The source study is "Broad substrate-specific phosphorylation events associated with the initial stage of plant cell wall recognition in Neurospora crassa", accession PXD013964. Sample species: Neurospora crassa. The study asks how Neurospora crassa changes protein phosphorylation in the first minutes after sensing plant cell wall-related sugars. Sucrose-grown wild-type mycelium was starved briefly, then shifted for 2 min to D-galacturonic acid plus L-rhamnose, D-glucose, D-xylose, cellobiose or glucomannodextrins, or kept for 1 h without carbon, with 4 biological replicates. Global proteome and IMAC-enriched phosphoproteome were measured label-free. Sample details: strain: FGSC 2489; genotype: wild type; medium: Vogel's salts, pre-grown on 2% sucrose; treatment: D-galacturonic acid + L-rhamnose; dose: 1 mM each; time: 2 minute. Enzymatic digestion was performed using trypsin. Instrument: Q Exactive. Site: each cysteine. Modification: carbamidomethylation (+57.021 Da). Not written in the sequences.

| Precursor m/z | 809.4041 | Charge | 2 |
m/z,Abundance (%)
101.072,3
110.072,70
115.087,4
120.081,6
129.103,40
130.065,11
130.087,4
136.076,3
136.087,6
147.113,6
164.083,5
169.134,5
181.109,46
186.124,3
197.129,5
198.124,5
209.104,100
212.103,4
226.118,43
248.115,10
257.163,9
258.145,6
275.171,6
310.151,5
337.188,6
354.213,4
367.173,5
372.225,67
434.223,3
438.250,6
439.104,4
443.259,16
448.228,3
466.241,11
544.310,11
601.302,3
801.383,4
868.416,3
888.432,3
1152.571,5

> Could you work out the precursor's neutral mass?
M = (m/z − 1.00728) × 2 = 1616.794 Da.

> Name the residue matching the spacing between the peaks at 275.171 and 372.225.
The peaks are 97.054 apart, matching proline (P) with residue mass 97.053.

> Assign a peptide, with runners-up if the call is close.
HATGVYTASWTAPQK
How sure: firm

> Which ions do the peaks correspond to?
209.104: b2, 110.072: immonium H, 372.225: y3, 181.109: a2, 226.118: internal PQ, 129.103: y1-H2O, 443.259: y4, 466.241: b5, 544.310: y5, 257.163: y2-H2O, 147.113: y1, 275.171: y2, 258.145: y2-NH3, 438.250: a5, 1152.571: y10, 198.124: internal PQ-CO, 310.151: b3, 367.173: b4, 801.383: b8, 354.213: y3-H2O, 130.087: y1-NH3, 448.228: b5-H2O, 101.072: immonium Q, 136.076: immonium Y

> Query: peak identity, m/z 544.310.
m/z: 544.310 | Ion: y5 | Description: the last 5 residues (TAPQK), charge 1+

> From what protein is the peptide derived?
NAD binding Rossmann fold oxidoreductase (NCU09533, Q7S061), residues 274 to 288.

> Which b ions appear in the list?
b2, b3, b4, b5 and b8.